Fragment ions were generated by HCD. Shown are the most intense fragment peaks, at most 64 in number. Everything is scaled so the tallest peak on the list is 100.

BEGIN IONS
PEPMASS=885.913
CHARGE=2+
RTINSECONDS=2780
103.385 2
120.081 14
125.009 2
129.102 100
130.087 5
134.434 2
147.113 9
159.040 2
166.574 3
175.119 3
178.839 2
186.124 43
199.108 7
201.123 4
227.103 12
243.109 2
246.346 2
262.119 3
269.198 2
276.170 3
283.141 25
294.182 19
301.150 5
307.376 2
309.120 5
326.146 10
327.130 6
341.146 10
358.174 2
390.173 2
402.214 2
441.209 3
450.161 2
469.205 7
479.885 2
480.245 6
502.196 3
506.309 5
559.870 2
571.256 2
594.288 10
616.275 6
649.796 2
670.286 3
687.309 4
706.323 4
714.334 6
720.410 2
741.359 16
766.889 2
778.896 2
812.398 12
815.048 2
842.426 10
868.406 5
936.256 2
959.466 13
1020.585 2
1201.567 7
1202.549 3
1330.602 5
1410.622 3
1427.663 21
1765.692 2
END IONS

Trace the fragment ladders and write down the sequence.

Neutral mass 1769.811 Da (precursor m/z 885.913, 2+).

The y series is read from the C-terminus and starts from water plus a proton (19.018):
y1 147.113: +128.095 = K
y2 294.182: +147.069 = F
y(n) 480.245: +186.063 = a gap, perhaps W, or A + D, or E + G
y(n) 594.288: +114.043 = N
y(n) 741.359: +147.071 = F
y(n) 812.398: +71.039 = A
y(n) 959.466: +147.068 = F
y(n) 1201.567: +242.101 = a gap, perhaps N + Q
y(n) 1330.602: +129.035 = E
y(n) 1427.663: +97.061 = P
The gap from the last y ion to the whole peptide (MH+) is 343.16, which corresponds to a gap, left open

b series (read from the N-terminus; start 1.007, a proton):
b1 159.040: +158.033 = D with the terminal +43.01
b(n) 441.209: +282.169 = a gap, left open

Joining the ladders at b 159.040 and y 1427.663: 185.12 = a gap, perhaps G + K

Putting the steps together: [Carbamyl]-D<185.12>PE<242.101>FAFN<186.063>FK. This is not a full sequence.

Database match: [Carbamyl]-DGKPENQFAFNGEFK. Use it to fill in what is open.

185.12 = GK (calculated 185.116)
242.101 = NQ (calculated 242.102)
186.063 = GE (calculated 186.064)
The whole peptide comes to 1769.801 Da, against 1769.811 measured.

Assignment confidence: very high, 99%
Ions assigned: 147.113 y1, 294.182 y2, 480.245 y4, 594.288 y5, 741.359 y6, 812.398 y7, 959.466 y8, 1201.567 y10, 1330.602 y11, 1427.663 y12, 714.334 y12++, 159.040 b1, 441.209 b4, 129.102 y1-H2O, 130.087 y1-NH3, 276.170 y2-H2O, 1410.622 y12-NH3, 326.146 b3-H2O, 327.130 b3-NH3, 341.146 int(PEN), 469.205 int(PENQ), 616.275 int(PENQF), 687.309 int(PENQFA), 120.081 imm. F